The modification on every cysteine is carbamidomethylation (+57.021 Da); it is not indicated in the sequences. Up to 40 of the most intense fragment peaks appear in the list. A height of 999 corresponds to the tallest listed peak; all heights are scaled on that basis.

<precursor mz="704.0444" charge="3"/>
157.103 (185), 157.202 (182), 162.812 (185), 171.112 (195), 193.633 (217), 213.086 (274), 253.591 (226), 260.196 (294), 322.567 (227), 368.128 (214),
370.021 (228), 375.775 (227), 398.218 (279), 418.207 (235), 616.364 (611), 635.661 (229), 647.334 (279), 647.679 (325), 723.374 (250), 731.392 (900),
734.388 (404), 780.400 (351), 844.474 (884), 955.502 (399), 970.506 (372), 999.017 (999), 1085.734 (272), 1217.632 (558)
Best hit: LGPDLFHLGSTQLDLNELK
Confidence: near certain, 99%
Chemical formula: C95H152N24O30 | Precursor mass error: +0.4 ppm | Intensity explained: 68% | Cleavages seen: 9 of 18 | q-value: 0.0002 | Order not shown by the fragments: P3-F6, G9-Q12, L15-E17, L18-K19
Ion assignments:
260.196: y2 +LK
616.364: y5 +LNE
731.392: y6 +D
844.474: y7 +L
1217.632: y11
734.388: y13^2 +HL
970.506: y17^2
999.017: y18^2 +G
171.112: b2 +LG
780.400: b7
955.502: y8-NH3
213.086: internal-PD
398.218: internal-LFH
723.374: internal-PDLFHL

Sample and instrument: Sample organism: Mycolicibacterium smegmatis. Sample details: material: cells; genotype: CarD-FLAG; treatment: anhydrotetracycline induction; dose: 1 ng/mL anhydrotetracycline; time: stationary phase (24 h); medium: Middlebrook 7H9 with 0.2% glycerol and 0.05% Tween 80; extract: anti-FLAG immunoprecipitation eluate. Proteins were cut into peptides with trypsin. How were the spectra acquired? On Orbitrap Fusion Lumos, using HCD.